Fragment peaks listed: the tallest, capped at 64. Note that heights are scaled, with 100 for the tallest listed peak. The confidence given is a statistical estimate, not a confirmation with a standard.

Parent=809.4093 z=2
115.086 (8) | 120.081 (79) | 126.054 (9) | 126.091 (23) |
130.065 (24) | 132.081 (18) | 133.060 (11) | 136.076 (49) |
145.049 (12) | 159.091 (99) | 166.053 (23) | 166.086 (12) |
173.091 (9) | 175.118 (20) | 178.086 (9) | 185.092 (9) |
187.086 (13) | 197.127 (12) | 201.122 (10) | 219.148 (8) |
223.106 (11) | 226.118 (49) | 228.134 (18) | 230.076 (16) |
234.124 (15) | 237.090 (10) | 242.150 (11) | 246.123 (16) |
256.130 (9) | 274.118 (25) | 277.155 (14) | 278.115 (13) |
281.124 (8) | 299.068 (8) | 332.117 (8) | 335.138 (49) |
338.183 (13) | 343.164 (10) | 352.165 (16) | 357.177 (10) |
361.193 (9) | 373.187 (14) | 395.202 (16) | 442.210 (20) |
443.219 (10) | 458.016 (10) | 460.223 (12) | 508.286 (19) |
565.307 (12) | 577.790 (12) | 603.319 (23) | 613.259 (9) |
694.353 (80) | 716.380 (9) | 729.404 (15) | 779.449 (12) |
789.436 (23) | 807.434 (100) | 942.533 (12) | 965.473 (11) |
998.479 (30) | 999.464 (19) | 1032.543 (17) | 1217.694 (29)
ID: LSHGLGEIPQFSWF
Estimated confidence: 0.99
Modified residues: none; Precursor error: +3.3 ppm; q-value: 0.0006; Neutral mass: 1616.804 Da; Specificity: one end was not made by the enzyme; Stretches of unproven order: L1-S2, P9-Q10, F11-S12
Annotation:
imm F 120.081
imm W 159.091
y1 166.086
b2 201.122
internal GLG 228.134
b3 338.183
y2 352.165
internal GLGE 357.177
internal PQF 373.187
b4 395.202
b5 508.286
b6 565.307
b7 694.353
b8 807.434
b10 1032.543

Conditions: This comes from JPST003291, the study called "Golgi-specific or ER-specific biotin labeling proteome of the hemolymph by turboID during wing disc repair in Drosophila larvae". In terms of species, the sample is from Drosophila melanogaster. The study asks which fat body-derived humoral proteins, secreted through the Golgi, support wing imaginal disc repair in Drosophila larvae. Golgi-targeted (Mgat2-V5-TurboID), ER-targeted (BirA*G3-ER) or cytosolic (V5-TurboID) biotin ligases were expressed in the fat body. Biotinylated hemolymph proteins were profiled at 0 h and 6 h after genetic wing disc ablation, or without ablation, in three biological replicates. The sample: material: larval hemolymph; genotype: fat body Mgat2-V5-TurboID (Golgi-targeted); treatment: wing disc ablation. Protease: trypsin. Mass spectrometer: Q Exactive. Fragmentation method: HCD.